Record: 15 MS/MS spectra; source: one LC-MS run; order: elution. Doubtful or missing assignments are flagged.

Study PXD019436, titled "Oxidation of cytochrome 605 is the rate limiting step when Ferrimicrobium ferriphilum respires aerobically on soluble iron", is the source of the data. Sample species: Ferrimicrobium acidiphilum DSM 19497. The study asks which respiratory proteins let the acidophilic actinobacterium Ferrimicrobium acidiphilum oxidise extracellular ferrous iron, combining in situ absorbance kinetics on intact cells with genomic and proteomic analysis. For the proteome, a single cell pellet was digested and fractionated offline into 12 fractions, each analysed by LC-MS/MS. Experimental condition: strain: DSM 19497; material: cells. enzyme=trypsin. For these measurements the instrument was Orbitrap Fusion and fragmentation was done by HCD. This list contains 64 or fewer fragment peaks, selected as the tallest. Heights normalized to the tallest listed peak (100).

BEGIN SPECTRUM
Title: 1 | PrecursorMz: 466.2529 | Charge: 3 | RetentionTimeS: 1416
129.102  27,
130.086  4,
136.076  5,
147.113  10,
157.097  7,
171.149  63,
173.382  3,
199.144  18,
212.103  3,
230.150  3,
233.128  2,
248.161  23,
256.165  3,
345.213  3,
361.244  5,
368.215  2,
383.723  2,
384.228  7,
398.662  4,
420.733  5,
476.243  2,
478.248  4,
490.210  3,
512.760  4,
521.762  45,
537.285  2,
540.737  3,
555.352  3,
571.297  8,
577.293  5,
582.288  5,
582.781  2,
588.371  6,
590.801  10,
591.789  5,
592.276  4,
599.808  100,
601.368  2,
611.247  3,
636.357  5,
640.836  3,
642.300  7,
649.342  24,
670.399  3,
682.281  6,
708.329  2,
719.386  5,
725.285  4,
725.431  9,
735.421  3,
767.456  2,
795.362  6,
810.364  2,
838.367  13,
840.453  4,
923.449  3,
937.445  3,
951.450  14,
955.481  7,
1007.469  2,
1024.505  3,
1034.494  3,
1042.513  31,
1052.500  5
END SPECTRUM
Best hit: VVGVSDDHNLITK [near certain]
Explained peaks:
129.102: y(1)-H2O
130.086: y(1)-NH3
147.113: y(1)
157.097: internal VG
171.149: a(2)
199.144: b(2)
230.150: y(2)-H2O
248.161: y(2)
256.165: b(3)
361.244: y(3)
420.733: y(7) 2+
478.248: y(8) 2+
512.760: y(9)-H2O 2+
521.762: y(9) 2+
571.297: y(10) 2+
588.371: y(5)
590.801: y(11)-H2O 2+
599.808: y(11) 2+
649.342: y(12) 2+
725.431: y(6)
840.453: y(7)
955.481: y(8)
1024.505: y(9)-H2O
1042.513: y(9)

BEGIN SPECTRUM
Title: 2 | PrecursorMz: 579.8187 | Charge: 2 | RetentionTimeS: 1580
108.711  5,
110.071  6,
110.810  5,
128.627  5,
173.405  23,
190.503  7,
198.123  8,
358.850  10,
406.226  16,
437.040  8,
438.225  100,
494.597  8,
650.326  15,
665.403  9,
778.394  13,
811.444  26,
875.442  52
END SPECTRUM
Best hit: LGLPQM(ox)IQSR [very likely]
Explained peaks:
406.226: y(7)-CH4SO 2+
438.225: y(7) 2+
650.326: y(5)
778.394: y(6)
811.444: y(7)-CH4SO
875.442: y(7)

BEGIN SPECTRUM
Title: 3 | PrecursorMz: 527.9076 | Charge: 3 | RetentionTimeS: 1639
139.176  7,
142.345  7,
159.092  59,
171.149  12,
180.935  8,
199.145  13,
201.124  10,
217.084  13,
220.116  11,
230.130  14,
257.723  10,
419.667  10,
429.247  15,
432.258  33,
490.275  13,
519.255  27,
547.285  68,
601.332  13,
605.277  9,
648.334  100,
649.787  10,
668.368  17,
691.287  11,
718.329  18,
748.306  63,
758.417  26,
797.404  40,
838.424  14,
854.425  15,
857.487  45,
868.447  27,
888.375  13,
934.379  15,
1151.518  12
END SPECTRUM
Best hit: FHGYDAGWTDSAVR [very likely]
Explained peaks:
159.092: W immonium
217.084: internal TD
432.258: y(4)
547.285: y(5)
648.334: y(6)
691.287: b(6)
748.306: b(7)
934.379: b(8)

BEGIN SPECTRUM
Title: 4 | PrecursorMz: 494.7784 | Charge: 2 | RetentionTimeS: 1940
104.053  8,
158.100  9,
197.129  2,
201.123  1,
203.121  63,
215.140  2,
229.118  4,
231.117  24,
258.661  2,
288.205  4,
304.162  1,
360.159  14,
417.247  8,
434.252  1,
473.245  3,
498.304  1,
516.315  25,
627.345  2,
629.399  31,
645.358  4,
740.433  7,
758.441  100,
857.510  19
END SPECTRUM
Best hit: MVEIVERL [near certain]
Explained peaks:
104.053: M immonium
201.123: internal VE-CO
203.121: a(2)
229.118: internal VE
231.117: b(2)
258.661: y(4) 2+
288.205: y(2)
360.159: b(3)
417.247: y(3)
473.245: b(4)
498.304: y(4)-H2O
516.315: y(4)
629.399: y(5)
740.433: y(6)-H2O
758.441: y(6)
857.510: y(7)

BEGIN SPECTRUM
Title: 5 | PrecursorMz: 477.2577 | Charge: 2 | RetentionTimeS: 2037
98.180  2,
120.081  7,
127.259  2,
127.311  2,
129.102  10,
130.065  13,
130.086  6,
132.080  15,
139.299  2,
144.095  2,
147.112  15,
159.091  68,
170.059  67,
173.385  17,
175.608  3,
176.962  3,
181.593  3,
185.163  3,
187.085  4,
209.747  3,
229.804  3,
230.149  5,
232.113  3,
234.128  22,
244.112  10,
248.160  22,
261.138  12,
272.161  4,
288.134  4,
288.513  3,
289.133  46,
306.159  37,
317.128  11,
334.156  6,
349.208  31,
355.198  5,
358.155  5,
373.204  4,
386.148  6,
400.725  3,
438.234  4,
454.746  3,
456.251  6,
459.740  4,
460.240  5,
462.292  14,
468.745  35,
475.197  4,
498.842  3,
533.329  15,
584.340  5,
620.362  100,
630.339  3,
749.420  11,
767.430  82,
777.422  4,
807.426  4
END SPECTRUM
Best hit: WFSALTTK [near certain]
Explained peaks:
120.081: F immonium
129.102: y(1)-H2O
130.086: y(1)-NH3
147.112: y(1)
159.091: W immonium
230.149: y(2)-H2O
248.160: y(2)
272.161: internal SAL
306.159: a(2)
334.156: b(2)
349.208: y(3)
462.292: y(4)
468.745: prec-NH3 2+
533.329: y(5)
620.362: y(6)
749.420: y(7)-H2O
767.430: y(7)

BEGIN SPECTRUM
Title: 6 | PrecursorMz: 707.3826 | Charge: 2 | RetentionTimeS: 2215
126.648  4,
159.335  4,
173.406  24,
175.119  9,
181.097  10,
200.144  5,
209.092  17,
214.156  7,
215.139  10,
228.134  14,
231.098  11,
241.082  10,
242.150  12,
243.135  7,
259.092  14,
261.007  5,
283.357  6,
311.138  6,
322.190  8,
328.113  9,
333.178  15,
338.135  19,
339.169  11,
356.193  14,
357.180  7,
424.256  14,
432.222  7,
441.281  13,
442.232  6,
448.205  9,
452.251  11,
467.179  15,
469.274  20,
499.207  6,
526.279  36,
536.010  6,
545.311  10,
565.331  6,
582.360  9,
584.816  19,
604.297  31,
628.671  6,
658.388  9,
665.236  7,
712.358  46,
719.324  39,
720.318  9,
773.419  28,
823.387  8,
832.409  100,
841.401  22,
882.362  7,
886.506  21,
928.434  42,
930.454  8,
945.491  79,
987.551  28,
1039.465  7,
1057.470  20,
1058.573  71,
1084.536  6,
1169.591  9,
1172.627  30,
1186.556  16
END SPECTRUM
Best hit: GGIQLIIDGVDGEK [near certain]
Explained peaks:
214.156: internal IQ-CO
228.134: b(3)
242.150: internal IQ
333.178: y(3)
339.169: b(4)-NH3
356.193: b(4)
441.281: a(5)
448.205: y(4)
452.251: b(5)-NH3
469.274: b(5)
565.331: b(6)-NH3
582.360: b(6)
584.816: y(11)-H2O 2+
604.297: y(6)
719.324: y(7)
832.409: y(8)
945.491: y(9)
1058.573: y(10)
1169.591: y(11)-NH3

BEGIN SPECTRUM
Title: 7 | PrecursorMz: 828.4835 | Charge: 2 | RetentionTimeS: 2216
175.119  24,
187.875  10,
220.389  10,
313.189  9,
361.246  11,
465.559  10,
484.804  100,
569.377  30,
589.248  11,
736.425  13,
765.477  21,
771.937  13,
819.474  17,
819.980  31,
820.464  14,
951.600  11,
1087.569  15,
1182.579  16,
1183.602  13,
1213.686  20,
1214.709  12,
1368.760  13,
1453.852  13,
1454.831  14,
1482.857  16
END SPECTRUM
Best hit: IAAGLFDSVGRPLALR [very likely]
Explained peaks:
175.119: y(1)
313.189: b(4)
484.804: y(9) 2+
569.377: y(5)
736.425: y(14) 2+
765.477: y(7)-NH3
771.937: y(15) 2+
819.474: prec-H2O 2+
819.980: prec-NH3 2+
1087.569: b(11)
1213.686: y(11)-NH3
1368.760: b(14)
1453.852: y(14)-H2O
1454.831: y(14)-NH3

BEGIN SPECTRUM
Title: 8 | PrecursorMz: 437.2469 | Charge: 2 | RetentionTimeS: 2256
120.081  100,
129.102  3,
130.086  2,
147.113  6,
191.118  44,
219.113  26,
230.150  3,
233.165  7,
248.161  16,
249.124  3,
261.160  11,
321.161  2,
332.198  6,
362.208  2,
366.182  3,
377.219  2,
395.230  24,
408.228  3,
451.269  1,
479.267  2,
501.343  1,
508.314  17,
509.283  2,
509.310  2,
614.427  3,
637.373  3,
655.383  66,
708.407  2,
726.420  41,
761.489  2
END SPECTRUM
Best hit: FAFLFTK [near certain]
Explained peaks:
120.081: F immonium
129.102: y(1)-H2O
130.086: y(1)-NH3
147.113: y(1)
191.118: a(2)
219.113: b(2)
230.150: y(2)-H2O
233.165: internal FL-CO
248.161: y(2)
249.124: internal FT
261.160: internal FL
332.198: internal AFL
362.208: internal LFT
366.182: b(3)
377.219: y(3)-H2O
395.230: y(3)
408.228: internal FLF
451.269: a(4)
479.267: b(4)
508.314: y(4)
637.373: y(5)-H2O
655.383: y(5)
708.407: y(6)-H2O
726.420: y(6)

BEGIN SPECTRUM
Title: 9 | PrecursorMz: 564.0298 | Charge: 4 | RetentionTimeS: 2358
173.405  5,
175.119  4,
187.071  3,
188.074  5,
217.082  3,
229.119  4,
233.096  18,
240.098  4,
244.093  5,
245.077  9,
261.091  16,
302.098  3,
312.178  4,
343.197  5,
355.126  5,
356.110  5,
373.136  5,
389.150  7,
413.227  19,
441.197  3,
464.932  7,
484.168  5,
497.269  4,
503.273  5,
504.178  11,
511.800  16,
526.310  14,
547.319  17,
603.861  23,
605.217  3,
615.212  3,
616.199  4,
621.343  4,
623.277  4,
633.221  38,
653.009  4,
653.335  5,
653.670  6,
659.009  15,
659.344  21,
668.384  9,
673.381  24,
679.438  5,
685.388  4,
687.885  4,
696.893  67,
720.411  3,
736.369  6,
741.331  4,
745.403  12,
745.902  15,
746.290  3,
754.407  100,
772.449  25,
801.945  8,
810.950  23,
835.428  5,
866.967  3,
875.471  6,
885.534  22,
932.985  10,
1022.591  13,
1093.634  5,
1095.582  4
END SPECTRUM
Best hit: MEQDELDGELAHLVFLTHR [near certain]
Explained peaks:
175.119: y(1)
187.071: internal GE
217.082: internal DE-CO
229.119: internal LD
233.096: a(2)
244.093: internal QD
245.077: internal DE
261.091: b(2)
302.098: internal DGE
312.178: y(2)
355.126: internal EQD-H2O
373.136: internal EQD
389.150: b(3)
413.227: y(3)
464.932: y(12) 3+
503.273: y(13) 3+
504.178: b(4)
511.800: y(8) 2+
526.310: y(4)
547.319: y(9) 2+
603.861: y(10) 2+
615.212: b(5)-H2O
616.199: b(5)-NH3
633.221: b(5)
668.384: y(11) 2+
673.381: y(5)
687.885: y(12)-H2O 2+
696.893: y(12) 2+
741.331: b(13) 2+
745.403: y(13)-H2O 2+
745.902: y(13)-H2O 2+ isotope
754.407: y(13) 2+
772.449: y(6)
801.945: y(14)-H2O 2+
810.950: y(14) 2+
875.471: y(15) 2+
885.534: y(7)
932.985: y(16) 2+
1022.591: y(8)
1093.634: y(9)

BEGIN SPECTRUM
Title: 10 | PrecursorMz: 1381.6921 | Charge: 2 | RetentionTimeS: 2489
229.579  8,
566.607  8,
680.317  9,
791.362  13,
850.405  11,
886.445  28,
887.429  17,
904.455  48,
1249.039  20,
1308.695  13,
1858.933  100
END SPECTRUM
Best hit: AGQASFTQLPPLSGSAQSIAGLAC(cam)QSSK [toss-up]
Explained peaks:
791.362: b(8)
850.405: y(8)
886.445: b(9)-H2O
887.429: b(9)-NH3
904.455: b(9)
1858.933: y(19)

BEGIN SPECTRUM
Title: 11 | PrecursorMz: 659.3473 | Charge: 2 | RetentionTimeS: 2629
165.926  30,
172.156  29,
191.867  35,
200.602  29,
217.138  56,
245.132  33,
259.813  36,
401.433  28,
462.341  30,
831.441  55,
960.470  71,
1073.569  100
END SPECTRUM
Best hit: MIIEDEILWR [very likely]
Explained peaks:
217.138: a(2)
245.132: b(2)
831.441: y(6)
960.470: y(7)
1073.569: y(8)

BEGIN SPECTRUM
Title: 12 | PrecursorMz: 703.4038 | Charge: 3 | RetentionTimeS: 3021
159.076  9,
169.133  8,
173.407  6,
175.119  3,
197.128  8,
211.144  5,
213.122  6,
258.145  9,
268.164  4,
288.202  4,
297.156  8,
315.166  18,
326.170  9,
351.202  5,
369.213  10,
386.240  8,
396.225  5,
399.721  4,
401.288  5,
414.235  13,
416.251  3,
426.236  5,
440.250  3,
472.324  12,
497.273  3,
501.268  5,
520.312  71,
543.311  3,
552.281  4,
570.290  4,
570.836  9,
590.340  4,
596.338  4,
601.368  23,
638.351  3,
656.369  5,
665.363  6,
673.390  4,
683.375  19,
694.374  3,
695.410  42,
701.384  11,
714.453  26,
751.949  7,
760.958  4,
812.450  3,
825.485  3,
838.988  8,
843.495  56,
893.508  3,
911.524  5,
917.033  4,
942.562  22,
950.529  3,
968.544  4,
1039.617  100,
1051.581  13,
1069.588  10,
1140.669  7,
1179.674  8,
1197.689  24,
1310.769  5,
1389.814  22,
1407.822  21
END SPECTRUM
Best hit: SAVGVSSLPLGTPVEIEAILR [near certain]
Explained peaks:
159.076: b(2)
169.133: internal PV-CO
175.119: y(1)
197.128: internal PV
211.144: internal LP
258.145: b(3)
268.164: internal PLG
288.202: y(2)
297.156: b(4)-H2O
315.166: b(4)
326.170: internal PVE
369.213: internal PLGT
386.240: a(5)
396.225: b(5)-H2O
401.288: y(3)
414.235: b(5)
472.324: y(4)
501.268: b(6)
520.312: y(9) 2+
570.290: b(7)-H2O
570.836: y(10) 2+
590.340: y(11)-H2O 2+
601.368: y(5)
673.390: a(8)
683.375: b(8)-H2O
695.410: y(13)-H2O 2+
701.384: b(8)
714.453: y(6)
751.949: y(14)-H2O 2+
760.958: y(14) 2+
825.485: y(7)-H2O
838.988: y(16)-H2O 2+
843.495: y(7)
893.508: b(10)-H2O
911.524: b(10)
917.033: y(18)-H2O 2+
942.562: y(8)
950.529: b(11)-H2O
968.544: b(11)
1039.617: y(9)
1051.581: b(12)-H2O
1069.588: b(12)
1140.669: y(10)
1179.674: y(11)-H2O
1197.689: y(11)
1310.769: y(12)
1389.814: y(13)-H2O
1407.822: y(13)

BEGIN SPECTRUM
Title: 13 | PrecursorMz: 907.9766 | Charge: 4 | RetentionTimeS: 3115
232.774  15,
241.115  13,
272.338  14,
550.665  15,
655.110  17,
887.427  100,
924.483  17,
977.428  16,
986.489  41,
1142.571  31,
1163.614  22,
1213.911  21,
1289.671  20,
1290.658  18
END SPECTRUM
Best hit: EIVAAYGTNIAISPTIAGDLQQIFGVVPNGAEGSQK [toss-up]
Explained peaks:
887.427: y(9)
986.489: y(10)
1142.571: y(12)
1163.614: y(23) 2+
1289.671: y(13)
1290.658: y(26)-NH3 2+

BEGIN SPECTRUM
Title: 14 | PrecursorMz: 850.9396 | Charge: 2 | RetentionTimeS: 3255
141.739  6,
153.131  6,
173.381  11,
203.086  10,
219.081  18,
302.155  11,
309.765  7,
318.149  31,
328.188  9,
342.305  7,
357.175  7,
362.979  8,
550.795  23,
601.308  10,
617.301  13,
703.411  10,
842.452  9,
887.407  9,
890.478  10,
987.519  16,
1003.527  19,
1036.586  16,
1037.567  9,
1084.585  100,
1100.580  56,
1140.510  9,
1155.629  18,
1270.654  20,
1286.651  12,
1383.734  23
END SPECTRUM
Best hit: M(ox)AVLDAPPGMSVQQIK [very likely]
Explained peaks:
219.081: b(2)
318.149: b(3)
328.188: internal VLD
617.301: b(6)
890.478: y(8)
1084.585: y(10)
1155.629: y(11)
1270.654: y(12)
1383.734: y(13)

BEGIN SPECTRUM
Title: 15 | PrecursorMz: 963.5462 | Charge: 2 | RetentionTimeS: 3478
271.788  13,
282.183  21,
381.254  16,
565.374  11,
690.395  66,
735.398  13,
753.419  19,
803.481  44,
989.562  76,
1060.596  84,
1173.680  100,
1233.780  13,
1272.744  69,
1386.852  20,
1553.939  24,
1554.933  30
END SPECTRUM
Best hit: DGLSPALVLAWLPYVVGR [very likely]
Explained peaks:
282.183: internal PAL
381.254: internal PALV
565.374: internal PALVLA
690.395: y(6)
735.398: b(8)-H2O
753.419: b(8)
803.481: y(7)
989.562: y(8)
1060.596: y(9)
1173.680: y(10)
1272.744: y(11)
1553.939: y(14)
1554.933: y(14) isotope